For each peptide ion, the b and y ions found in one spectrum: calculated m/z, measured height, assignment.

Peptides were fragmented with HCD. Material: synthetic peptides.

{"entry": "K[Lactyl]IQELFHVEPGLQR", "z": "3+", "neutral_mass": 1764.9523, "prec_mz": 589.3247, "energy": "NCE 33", "x": [175.1190, 285.6715, 286.1579, 303.1775, 314.2074, 416.2616, 442.2660, 468.2565, 473.2831, 484.7636, 534.2979, 541.7907, 570.3358, 598.3328, 647.3455, 662.8541, 684.3926, 699.3784, 726.8834, 783.4254, 798.4468, 831.4611, 935.5057, 968.5200, 1082.5741, 1195.6582, 1324.7008], "ab": [19, 5, 2, 3, 18, 3, 7, 33, 5, 9, 1, 10, 100, 12, 1, 14, 4, 56, 28, 19, 59, 3, 43, 3, 22, 9, 3], "ann": ["y1", "y5(2+)", "b4(2+)", "y2", "b2", "y3", "b3", "y8(2+)", "y4", "b7(2+)", "b8(2+)", "y9(2+)", "y5", "y10(2+)", "b10(2+)", "y11(2+)", "b5", "y6", "y12(2+)", "y13(2+)", "y7", "b6", "y8", "b7", "y9", "y10", "y11"]}

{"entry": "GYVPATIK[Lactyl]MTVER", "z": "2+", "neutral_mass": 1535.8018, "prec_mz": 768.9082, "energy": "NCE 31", "x": [175.1190, 221.0921, 304.1616, 320.1605, 403.2299, 417.2133, 418.2207, 474.7628, 488.2504, 504.2776, 525.2866, 560.8052, 589.2980, 609.3315, 617.3311, 635.3181, 658.8658, 681.8523, 702.3821, 835.4342, 948.5182, 1049.5659, 1120.6030, 1217.6559, 1233.6548, 1316.7242], "ab": [28, 97, 7, 14, 7, 2, 4, 3, 2, 14, 4, 2, 2, 68, 1, 32, 9, 1, 1, 42, 16, 43, 23, 100, 1, 2], "ann": ["y1", "b2", "y2", "b3", "y3", "b4", "y6(2+)", "y7(2+)", "b5", "y4", "y8(2+)", "y9(2+)", "b6", "y10(2+)", "b11(2+)", "y5", "y11(2+)", "b12(2+)", "b7", "y6", "y7", "y8", "y9", "y10", "b11", "y11"]}

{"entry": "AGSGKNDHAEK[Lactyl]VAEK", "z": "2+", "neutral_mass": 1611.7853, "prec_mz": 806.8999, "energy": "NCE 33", "x": [147.1128, 276.1554, 347.1925, 446.2609, 606.7964, 646.3770, 775.4196, 846.4567, 983.5156, 1098.5426, 1212.5854], "ab": [69, 39, 100, 45, 21, 30, 26, 43, 43, 30, 51], "ann": ["y1", "y2", "y3", "y4", "y10(2+)", "y5", "y6", "y7", "y8", "y9", "y10"]}

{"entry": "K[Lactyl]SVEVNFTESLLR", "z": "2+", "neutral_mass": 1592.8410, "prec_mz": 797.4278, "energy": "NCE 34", "x": [175.1190, 288.1554, 288.2030, 387.2238, 488.3191, 516.2664, 604.3195, 617.3617, 718.4094, 865.4778, 979.5208, 1078.5891, 1207.6317, 1306.7002, 1393.7322], "ab": [43, 46, 9, 41, 19, 15, 9, 14, 27, 28, 100, 80, 79, 56, 44], "ann": ["y1", "b2", "y2", "b3", "y4", "b4", "y10(2+)", "y5", "y6", "y7", "y8", "y9", "y10", "y11", "y12"]}

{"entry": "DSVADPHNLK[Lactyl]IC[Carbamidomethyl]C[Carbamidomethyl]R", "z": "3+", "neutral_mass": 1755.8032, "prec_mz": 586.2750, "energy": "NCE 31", "x": [175.1190, 203.0663, 302.1347, 575.2804, 635.3132, 692.8267, 711.8377, 777.8794, 1035.5074], "ab": [61, 31, 15, 1, 9, 100, 1, 1, 11], "ann": ["y1", "b2", "b3", "b10(2+)", "y9(2+)", "y10(2+)", "b12(2+)", "y12(2+)", "y7"]}

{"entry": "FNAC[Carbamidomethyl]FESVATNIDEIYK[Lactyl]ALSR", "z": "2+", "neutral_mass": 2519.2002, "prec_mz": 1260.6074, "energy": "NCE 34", "x": [175.1190, 262.1186, 262.1510, 333.1557, 646.3882, 809.4516, 922.5356, 1051.5782, 1166.6052, 1279.6892, 1393.7322, 1494.7799, 1565.8170, 1664.8854, 1751.9174], "ab": [38, 14, 19, 23, 20, 19, 13, 22, 33, 14, 29, 34, 100, 15, 29], "ann": ["y1", "b2", "y2", "b3", "y5", "y6", "y7", "y8", "y9", "y10", "y11", "y12", "y13", "y14", "y15"]}

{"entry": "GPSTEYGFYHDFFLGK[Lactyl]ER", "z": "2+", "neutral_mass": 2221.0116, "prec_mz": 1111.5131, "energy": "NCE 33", "x": [155.0815, 175.1190, 242.1135, 304.1616, 472.2038, 504.2776, 561.2991, 610.8066, 674.3832, 794.3832, 821.4516, 839.3570, 875.9149, 968.5200, 1083.5469, 1139.4792, 1220.6058, 1254.5062, 1383.6692, 1530.7375, 1587.7590, 1750.8224, 1879.8650], "ab": [28, 46, 16, 9, 6, 4, 40, 12, 28, 6, 28, 5, 7, 100, 70, 8, 66, 6, 48, 17, 54, 26, 5], "ann": ["b2", "y1", "b3", "y2", "b5", "y3", "y4", "y9(2+)", "y5", "y12(2+)", "y6", "b8", "y13(2+)", "y7", "y8", "b10", "y9", "b11", "y10", "y11", "y12", "y13", "y14"]}

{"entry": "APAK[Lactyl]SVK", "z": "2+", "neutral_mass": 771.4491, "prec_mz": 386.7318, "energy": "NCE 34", "x": [147.1128, 169.0972, 220.6288, 240.1343, 246.1812, 313.6790, 333.2133, 440.2504, 527.2824, 533.3293, 604.3665], "ab": [80, 84, 13, 50, 2, 4, 100, 87, 2, 46, 81], "ann": ["y1", "b2", "b4(2+)", "b3", "y2", "b6(2+)", "y3", "b4", "b5", "y4", "y5"]}

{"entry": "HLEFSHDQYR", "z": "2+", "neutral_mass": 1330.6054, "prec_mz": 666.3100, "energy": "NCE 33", "x": [175.1190, 251.1503, 338.1823, 359.6670, 380.1928, 433.6932, 466.2408, 476.7172, 497.7225, 527.2612, 541.2385, 581.2678, 597.7805, 614.2933, 718.3267, 751.3522, 805.3588, 866.3792, 952.4272, 994.4377, 1081.4697, 1194.5538], "ab": [14, 77, 4, 3, 10, 2, 35, 5, 2, 3, 3, 9, 7, 3, 12, 1, 22, 5, 39, 1, 100, 41], "ann": ["y1", "b2", "y2", "y5(2+)", "b3", "b7(2+)", "y3", "y7(2+)", "b8(2+)", "b4", "y8(2+)", "y4", "y9(2+)", "b5", "y5", "b6", "y6", "b7", "y7", "b8", "y8", "y9"]}

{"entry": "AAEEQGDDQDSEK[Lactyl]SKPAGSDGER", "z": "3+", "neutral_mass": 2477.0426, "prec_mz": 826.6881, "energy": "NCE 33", "x": [143.0815, 175.1190, 272.1241, 361.1830, 620.2634, 788.3533, 831.8819, 975.4196], "ab": [40, 49, 27, 29, 23, 100, 33, 84], "ann": ["b2", "y1", "b3", "y3", "y6", "y8", "y15(2+)", "y18(2+)"]}

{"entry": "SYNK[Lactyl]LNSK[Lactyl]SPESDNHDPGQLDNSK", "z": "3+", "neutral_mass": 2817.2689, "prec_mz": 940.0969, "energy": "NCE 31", "x": [147.1128, 234.1448, 251.1026, 283.1345, 348.1878, 365.1456, 381.1931, 565.2617, 576.2988, 612.7838, 670.2973, 678.3457, 761.3788, 792.3887, 826.8610, 858.4316, 870.3770, 879.4207, 923.4161, 970.4351, 973.4585, 1013.9510, 1070.9725, 1110.5175, 1127.5145, 1224.5603, 1227.5726, 1555.6619, 1652.7147, 1739.7467], "ab": [3, 9, 21, 3, 27, 25, 1, 60, 23, 3, 1, 18, 5, 1, 48, 100, 34, 3, 7, 15, 13, 23, 30, 9, 32, 4, 4, 1, 2, 2], "ann": ["y1", "y2", "b2", "b4(2+)", "y3", "b3", "y7(2+)", "b4", "y5", "y11(2+)", "y12(2+)", "b5", "y7", "b6", "y15(2+)", "y8", "y16(2+)", "b7", "b15(2+)", "y17(2+)", "y9", "y18(2+)", "y19(2+)", "y10", "y20(2+)", "y11", "y21(2+)", "y14", "y15", "y16"]}